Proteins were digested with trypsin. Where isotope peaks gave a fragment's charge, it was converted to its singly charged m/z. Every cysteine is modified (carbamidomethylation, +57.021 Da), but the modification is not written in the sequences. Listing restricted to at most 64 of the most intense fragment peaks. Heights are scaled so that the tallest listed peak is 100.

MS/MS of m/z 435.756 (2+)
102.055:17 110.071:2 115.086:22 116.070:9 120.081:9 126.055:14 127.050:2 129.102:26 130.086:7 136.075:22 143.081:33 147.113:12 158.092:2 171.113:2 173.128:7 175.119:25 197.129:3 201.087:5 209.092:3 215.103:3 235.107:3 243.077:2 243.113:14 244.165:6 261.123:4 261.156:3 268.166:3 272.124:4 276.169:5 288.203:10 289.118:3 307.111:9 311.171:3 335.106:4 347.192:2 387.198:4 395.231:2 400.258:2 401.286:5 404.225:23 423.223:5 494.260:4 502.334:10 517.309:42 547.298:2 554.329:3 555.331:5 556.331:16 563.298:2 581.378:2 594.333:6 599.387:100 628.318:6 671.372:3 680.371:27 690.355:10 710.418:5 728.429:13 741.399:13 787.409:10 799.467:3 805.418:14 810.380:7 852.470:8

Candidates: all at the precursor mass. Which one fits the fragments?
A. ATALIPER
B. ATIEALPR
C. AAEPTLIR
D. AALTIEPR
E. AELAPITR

Candidate C.

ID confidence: 0.99
Fragment ions: y(1) (175.119), y(2) (288.203), y(3) (401.286), y(4) (502.334), y(5) (599.387), y(6) (728.429), y(7) (799.467), b(2) (143.081), b(3) (272.124), y(1)-NH3 (158.092), y(5)-H2O (581.378), y(6)-H2O (710.418), a(2) (115.086), Imm-E (102.055)